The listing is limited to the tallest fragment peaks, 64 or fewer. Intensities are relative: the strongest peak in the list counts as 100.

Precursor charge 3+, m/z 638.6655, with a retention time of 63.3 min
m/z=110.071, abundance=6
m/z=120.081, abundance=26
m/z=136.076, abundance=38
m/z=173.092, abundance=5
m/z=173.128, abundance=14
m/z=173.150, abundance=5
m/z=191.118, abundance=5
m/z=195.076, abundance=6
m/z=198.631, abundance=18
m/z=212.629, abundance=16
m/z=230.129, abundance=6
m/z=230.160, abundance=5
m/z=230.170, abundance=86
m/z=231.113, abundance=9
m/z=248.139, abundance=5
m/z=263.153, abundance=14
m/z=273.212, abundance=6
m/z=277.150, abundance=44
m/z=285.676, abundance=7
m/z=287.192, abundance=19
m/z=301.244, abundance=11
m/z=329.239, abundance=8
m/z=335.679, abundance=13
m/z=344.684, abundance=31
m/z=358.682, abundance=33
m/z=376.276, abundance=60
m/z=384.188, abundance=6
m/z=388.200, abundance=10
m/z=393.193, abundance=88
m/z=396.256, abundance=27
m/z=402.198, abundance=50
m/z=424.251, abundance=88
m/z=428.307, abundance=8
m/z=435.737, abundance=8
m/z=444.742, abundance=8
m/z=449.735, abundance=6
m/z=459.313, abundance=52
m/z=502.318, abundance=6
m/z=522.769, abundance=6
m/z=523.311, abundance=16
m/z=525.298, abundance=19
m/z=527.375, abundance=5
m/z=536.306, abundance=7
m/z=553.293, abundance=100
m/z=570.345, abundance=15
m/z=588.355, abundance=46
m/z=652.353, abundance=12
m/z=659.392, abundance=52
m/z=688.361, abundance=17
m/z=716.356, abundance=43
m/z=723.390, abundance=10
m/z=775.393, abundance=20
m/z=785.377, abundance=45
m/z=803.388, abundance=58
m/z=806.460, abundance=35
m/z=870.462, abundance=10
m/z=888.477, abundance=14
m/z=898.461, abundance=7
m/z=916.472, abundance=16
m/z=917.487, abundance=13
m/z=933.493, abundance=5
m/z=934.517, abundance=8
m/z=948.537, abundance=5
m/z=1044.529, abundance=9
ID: [+229.1629]-GHEYSIQFAEM[+15.9949]K[+229.1629]
Match confidence: 0.99
Modified residues: a TMT 6/10/11-plex tag on the N-terminus, oxidation on M11 and a TMT 6/10/11-plex tag on K12
Molecular formula: C80[13C]8H134N18[15N]2O25S
Calculated mass: 1912.9759 Da
Precursor error: -0.6 ppm
Share of listed intensity explained: 82%
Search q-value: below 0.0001
From protein: Tenascin (Tnc, Q80YX1)
Residues: 2083-2094
Protein's organism: Mus musculus
Neutral mass: 1912.975 Da
Interpreted peaks: imm H (110.071) | imm F (120.081) | imm Y (136.076) | b2++ (212.629) | tag ion (230.170) | b3++ (277.150) | b1+ (287.192) | b4++ (358.682) | y1+ (376.276) | b5-H2O++ (393.193) | a2+ (396.256) | b5++ (402.198) | b2+ (424.251) | y5++ (435.737) | b6-H2O++ (449.735) | y2-CH4SO+ (459.313) | b7++ (522.769) | y2+ (523.311) | a3+ (525.298) | b3+ (553.293) | y3-CH4SO+ (588.355) | y3+ (652.353) | y4-CH4SO+ (659.392) | a4+ (688.361) | b4+ (716.356) | y4+ (723.390) | a5+ (775.393) | b5-H2O+ (785.377) | b5+ (803.388) | y5-CH4SO+ (806.460) | y5+ (870.462) | a6+ (888.477) | b6-H2O+ (898.461) | b6+ (916.472) | y6-CH4SO+ (934.517) | b7+ (1044.529)

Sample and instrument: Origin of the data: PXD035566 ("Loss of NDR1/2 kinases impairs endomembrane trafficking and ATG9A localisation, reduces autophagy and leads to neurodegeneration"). The sample material stems from Mus musculus. Sample conditions: strain: C57BL/6J background; material: hippocampus; time: postnatal day 20; extract: total proteome (phospho-enrichment flow-through), high-pH reversed-phase fraction; tmt mix: 5 control and 5 Ndr1/2 double knockout hippocampi; fraction: high-pH fraction 4. Digestion: trypsin. Recorded with HCD fragmentation (instrument: Orbitrap Eclipse).